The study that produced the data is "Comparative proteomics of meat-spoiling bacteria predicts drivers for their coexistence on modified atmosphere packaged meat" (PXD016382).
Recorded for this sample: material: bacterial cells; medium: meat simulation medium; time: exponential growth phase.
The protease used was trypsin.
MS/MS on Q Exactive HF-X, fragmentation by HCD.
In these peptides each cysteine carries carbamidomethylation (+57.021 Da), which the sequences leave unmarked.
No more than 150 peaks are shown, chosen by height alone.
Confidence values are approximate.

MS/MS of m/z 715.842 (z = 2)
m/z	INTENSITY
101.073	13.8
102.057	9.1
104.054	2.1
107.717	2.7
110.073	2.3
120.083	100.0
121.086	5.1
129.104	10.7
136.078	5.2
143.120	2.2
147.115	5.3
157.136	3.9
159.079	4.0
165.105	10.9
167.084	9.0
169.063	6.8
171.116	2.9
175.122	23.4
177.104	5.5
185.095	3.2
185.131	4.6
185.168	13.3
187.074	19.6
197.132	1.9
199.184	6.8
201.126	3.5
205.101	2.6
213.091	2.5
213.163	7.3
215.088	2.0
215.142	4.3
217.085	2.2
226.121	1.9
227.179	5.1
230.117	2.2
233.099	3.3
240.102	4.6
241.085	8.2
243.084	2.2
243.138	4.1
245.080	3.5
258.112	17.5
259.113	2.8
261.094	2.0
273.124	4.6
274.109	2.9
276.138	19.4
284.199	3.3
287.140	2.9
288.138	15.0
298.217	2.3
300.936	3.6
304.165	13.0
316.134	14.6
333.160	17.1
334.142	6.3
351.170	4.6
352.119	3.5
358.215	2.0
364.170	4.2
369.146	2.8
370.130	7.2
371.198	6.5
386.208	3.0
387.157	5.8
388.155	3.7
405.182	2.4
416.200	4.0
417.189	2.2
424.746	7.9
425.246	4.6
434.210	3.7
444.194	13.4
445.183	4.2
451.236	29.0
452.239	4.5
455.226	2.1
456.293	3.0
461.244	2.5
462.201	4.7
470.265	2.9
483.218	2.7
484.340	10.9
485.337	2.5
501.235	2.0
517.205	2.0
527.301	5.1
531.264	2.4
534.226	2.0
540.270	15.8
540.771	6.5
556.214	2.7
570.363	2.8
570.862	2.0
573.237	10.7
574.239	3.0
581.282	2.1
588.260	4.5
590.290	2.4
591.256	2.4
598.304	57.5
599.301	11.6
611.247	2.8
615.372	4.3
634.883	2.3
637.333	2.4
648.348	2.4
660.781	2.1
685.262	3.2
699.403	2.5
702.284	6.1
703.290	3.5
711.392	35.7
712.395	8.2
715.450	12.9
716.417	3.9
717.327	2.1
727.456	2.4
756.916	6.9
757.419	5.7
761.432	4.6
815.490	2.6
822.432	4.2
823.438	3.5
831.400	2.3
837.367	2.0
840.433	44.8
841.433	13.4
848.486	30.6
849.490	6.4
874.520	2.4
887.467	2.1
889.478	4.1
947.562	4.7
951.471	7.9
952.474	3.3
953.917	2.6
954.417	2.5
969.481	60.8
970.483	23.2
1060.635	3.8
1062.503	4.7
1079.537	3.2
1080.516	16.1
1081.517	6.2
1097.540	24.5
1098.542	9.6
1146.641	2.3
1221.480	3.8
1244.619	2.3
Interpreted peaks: 175.122 y1 +R, 304.165 y2 +E, 451.236 y3 +F, 598.304 y4 +F, 711.392 y5 +I, 840.433 y6 +E, 969.481 y7 +E, 1097.540 y8 +Q, 1244.619 y9 +F, 187.074 b2 +EG, 334.142 b3 +F, 462.201 b4 +Q, 591.256 b5 +E, 287.140 y2-17, 434.210 y3-17, 581.282 y4-17, 822.432 y6-18, 951.471 y7-18, 1079.537 y8-18, 1080.516 y8-17, 540.270 y8-18^2+, 169.063 b2-18, 316.134 b3-18, 444.194 b4-18, 445.183 b4-17, 573.237 b5-18, 702.284 b6-18, 102.057 a1, 159.079 a2, 177.104 internal-GF-28, 205.101 internal-GF, 215.142 internal-EI-28, 230.117 internal-QE-28, 240.102 internal-QE-18, 243.138 internal-EI, 258.112 internal-QE, 276.138 internal-FQ, 333.160 internal-GFQ, 369.146 internal-QEE-18, 387.157 internal-QEE, 405.182 internal-FQE, 534.226 internal-FQEE, 101.073 Q immonium, 120.083 F immonium, 121.086 F immonium isotope, 259.113 internal-QE isotope, 452.239 y3 isotope, 540.771 y8-18^2+ isotope, 574.239 b5-18 isotope, 703.290 b6-18 isotope, 712.395 y5 isotope, 823.438 y6-18 isotope, 841.433 y6 isotope, 952.474 y7-18 isotope, 970.483 y7 isotope, 1081.517 y8-17 isotope, 1098.542 y8 isotope
Best match: EGFQEEIFFER
Match confidence: 99%
Monoisotopic mass: 1429.6514 Da; Matched intensity: 64%; Bond coverage: 9 of 10; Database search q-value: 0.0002; Protein: DUF1027 domain-containing protein (BTBSAS_10106, A0A1D2LL36); Protein positions: 17-27; Species: Brochothrix thermosphacta; Order taken from the database: E1-G2